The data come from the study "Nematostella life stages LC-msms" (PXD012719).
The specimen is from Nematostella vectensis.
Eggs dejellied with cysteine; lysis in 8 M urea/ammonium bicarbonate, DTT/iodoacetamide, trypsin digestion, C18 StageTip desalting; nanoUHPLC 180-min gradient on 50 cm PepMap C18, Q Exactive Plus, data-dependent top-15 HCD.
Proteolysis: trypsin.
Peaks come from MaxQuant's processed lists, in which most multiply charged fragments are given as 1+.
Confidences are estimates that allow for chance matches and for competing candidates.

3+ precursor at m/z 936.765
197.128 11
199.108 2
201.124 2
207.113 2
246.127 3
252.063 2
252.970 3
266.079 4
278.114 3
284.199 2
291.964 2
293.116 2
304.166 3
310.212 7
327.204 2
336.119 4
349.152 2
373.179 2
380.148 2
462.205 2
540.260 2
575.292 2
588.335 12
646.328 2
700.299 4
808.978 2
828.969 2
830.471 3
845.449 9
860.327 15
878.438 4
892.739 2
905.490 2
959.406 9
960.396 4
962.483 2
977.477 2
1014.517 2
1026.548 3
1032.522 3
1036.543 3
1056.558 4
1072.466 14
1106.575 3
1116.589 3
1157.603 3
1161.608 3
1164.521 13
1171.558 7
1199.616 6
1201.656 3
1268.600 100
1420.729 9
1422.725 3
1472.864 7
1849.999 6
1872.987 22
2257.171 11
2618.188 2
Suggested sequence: VGSSMIAMMANAYNVPVLVC[Carbamidomethyl]C[Carbamidomethyl]ETYK - 0.90
Modifications: carbamidomethylation on C20 and carbamidomethylation on C21
Bond coverage: 11 of 24
Marked peaks:
* 197.128 = internal VP
* 278.114 = internal YN
* 310.212 = internal PVL
* 349.152 = internal NAY
* 462.205 = b5
* 540.260 = y4
* 575.292 = b6
* 646.328 = b7
* 700.299 = y5
* 860.327 = y6
* 959.406 = y7
* 1072.466 = y8
* 1164.521 = b12
* 1171.558 = y9
* 1268.600 = y10